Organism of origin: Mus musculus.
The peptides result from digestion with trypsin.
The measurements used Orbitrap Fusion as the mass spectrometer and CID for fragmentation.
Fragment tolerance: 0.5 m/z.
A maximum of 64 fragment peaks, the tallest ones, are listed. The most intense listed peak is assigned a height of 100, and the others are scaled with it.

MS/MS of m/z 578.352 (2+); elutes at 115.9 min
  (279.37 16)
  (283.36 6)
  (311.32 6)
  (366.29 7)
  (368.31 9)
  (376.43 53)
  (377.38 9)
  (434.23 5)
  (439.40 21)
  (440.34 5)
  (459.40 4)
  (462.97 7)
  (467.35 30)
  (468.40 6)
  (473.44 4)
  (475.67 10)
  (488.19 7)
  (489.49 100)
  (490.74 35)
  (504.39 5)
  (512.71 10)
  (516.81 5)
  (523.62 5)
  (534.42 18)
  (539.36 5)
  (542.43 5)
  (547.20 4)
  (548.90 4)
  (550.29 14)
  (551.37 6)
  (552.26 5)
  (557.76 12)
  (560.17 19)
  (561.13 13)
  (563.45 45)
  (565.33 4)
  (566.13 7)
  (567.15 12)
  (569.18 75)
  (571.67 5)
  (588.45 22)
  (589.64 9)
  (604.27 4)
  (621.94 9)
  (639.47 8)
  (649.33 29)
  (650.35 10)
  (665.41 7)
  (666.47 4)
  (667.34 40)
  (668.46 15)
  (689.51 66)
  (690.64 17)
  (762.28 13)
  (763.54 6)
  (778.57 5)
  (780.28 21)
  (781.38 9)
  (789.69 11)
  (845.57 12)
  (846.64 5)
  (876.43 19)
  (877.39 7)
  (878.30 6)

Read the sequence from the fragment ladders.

The precursor appears at m/z 578.352 with charge 2+; its neutral mass is 1154.689 Da.

Reading from the C-terminal end, the y series starts at water plus a proton (19.018):
y1 376.43: +357.41 = K(+229.16)
y2 489.49: +113.06 = L/I
y3 588.45: +98.96 = V
y4 689.51: +101.06 = T
y(n) 845.57: +156.06 = a gap that may be R, or G + V (this step gives no order)
From the last y ion to the intact peptide (MH+): 310.13 = a gap that may be F + Y, or M(+15.99) + Y (this step gives no order)

b-ion ladder, read starting at the N-terminus, from a single proton (1.007):
b2 311.32: +310.31 = a gap that may be F + Y, or M(+15.99) + Y (this step gives no order)
b3 368.31: +56.99 = G
b4 467.35: +99.04 = V
b6 667.34: +199.99 = a gap that may be A + E, or L/I + S, or T + V (this step gives no order)
b7 780.28: +112.94 = L/I
Difference between MH+ less water and the last b ion: 357.41 = K(+229.16)

That gives (310.31 Da)GVTVLK[TMT6plex]; these steps do not settle the rest. Mass does not tell L from I, so L stands for either.

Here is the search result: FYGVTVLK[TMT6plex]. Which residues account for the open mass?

310.31 = FY (calculated 310.132)
The whole peptide comes to 1154.690 Da, against 1154.689 measured.

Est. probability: 99%
Explained peaks: y1 at 376.43; y2 at 489.49; y3 at 588.45; y4 at 689.51; y6 at 845.57; b2 at 311.32; b3 at 368.31; b4 at 467.35; b6 at 667.34; b7 at 780.28; b5-H2O at 550.29; b6-H2O at 649.33; precursor-H2O++ at 569.18; y1 isotope at 377.38; b4 isotope at 468.40; b5-H2O isotope at 551.37; y3 isotope at 589.64; b6-H2O isotope at 650.35; b6 isotope at 668.46; y4 isotope at 690.64; b7 isotope at 781.38; y6 isotope at 846.64